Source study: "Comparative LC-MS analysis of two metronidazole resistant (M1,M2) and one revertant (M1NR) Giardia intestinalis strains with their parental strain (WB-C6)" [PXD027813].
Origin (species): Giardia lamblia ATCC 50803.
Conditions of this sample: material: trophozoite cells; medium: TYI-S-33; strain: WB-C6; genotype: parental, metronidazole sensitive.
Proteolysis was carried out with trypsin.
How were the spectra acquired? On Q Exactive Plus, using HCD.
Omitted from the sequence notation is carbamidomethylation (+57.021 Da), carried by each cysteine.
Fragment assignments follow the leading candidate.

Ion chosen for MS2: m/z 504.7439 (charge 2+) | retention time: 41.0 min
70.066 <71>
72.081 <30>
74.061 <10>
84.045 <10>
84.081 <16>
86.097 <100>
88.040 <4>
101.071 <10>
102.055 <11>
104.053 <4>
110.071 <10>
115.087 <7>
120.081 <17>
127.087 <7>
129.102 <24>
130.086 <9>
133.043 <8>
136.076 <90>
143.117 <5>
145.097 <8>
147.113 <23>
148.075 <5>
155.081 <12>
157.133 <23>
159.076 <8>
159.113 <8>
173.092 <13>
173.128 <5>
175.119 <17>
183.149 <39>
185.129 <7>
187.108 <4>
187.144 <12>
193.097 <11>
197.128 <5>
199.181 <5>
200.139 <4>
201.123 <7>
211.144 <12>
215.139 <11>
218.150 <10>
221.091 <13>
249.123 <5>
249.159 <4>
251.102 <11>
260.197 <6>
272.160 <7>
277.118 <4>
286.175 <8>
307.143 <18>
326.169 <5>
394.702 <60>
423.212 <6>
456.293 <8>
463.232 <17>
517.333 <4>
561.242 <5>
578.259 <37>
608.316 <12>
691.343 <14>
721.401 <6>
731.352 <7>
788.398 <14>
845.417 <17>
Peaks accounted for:
70.066,immonium P
72.081,immonium V
84.081,immonium K-17
86.097,immonium L/I
88.040,immonium D
127.087,internal GP-28
129.102,y1-18
130.086,y1-17
133.043,immonium C(cam)
136.076,immonium Y
147.113,y1
155.081,internal GP
183.149,internal PI-28
193.097,a2
211.144,internal PI
221.091,b2
307.143,y2
326.169,internal PID
394.702,y7^2
423.212,y8^2
463.232,y4
578.259,y5
691.343,y6
788.398,y7
845.417,y8
Suggested sequence: YGPIDGVCK
Certainty: 99%
Chemical formula: C44H69N11O14S
Monoisotopic mass: 1007.4746 Da
Observed mass: 1007.473 Da